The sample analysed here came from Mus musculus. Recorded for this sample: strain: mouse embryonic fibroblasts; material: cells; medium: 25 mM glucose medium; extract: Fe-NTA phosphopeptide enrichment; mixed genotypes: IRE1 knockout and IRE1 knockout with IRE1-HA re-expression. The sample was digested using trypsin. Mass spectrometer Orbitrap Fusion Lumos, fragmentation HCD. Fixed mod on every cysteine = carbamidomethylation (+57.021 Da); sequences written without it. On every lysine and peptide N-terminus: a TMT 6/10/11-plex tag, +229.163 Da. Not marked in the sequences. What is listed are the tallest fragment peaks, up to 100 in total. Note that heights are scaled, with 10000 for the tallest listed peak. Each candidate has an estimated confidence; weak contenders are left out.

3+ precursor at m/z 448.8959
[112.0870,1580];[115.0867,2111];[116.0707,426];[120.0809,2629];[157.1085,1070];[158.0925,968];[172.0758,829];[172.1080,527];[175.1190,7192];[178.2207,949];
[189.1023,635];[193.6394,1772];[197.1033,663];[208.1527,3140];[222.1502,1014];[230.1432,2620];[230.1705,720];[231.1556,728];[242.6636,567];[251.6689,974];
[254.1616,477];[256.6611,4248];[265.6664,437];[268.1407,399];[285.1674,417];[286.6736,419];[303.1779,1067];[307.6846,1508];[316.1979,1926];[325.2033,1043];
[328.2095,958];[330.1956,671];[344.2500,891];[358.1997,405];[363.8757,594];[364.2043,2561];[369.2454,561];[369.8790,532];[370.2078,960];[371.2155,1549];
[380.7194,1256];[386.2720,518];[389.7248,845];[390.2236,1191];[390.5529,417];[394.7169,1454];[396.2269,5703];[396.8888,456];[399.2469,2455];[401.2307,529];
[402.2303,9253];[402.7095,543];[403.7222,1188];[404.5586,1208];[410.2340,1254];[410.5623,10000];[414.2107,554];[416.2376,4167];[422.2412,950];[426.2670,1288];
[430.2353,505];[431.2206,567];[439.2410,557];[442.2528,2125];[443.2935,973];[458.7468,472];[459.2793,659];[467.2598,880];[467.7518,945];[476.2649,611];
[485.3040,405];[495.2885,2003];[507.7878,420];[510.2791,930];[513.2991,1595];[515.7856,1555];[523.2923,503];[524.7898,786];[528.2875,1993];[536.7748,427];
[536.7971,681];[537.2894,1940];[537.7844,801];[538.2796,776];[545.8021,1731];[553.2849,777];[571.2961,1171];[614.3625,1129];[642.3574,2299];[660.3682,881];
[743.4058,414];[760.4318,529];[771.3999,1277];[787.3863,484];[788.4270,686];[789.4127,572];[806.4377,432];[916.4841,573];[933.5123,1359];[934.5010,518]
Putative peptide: RGS[Phospho]FEAGRR
P(correct): 99%
Modifications: phosphorylation on S3; Theoretical neutral mass: 1343.6662 Da; Precursor mass error: -0.3 ppm; Cleavages seen: 4 of 8; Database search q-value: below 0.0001; Protein match: Sarcoplasmic/endoplasmic reticulum calcium ATPase regulator ARLN (Arln, Q99M08); Residues: 17-25; Species: Mus musculus; Order not fixed by the main ion series: S3-E5, A6-R8
Peaks accounted for: 112.0870 imm(R-NH3) | 120.0809 imm(F) | 157.1085 y1-H2O | 158.0925 y1-NH3 | 175.1190 y1 | 193.6394 b1++ | 222.1502 b2++ | 230.1432 y4++ | 230.1705 intact tag | 256.6611 b3-H3PO4++ | 285.1674 AGR internal | 330.1956 b4-H3PO4++ | 371.2155 y3-NH3 | 386.2720 b1 | 394.7169 b5-H3PO4++ | 402.7095 y7-H3PO4++ | 414.2107 EAGR internal | 416.2376 precursor-H3PO4+++ | 426.2670 b2-NH3 | 430.2353 b6-H3PO4++ | 431.2206 y8-H3PO4++ | 442.2528 y4-NH3 | 443.2935 b2 | 458.7468 b7-H3PO4++ | 459.2793 y4 | 536.7971 b8-H3PO4++ | 571.2961 y5-NH3 | 788.4270 b5-H3PO4 | 916.4841 b7-H3PO4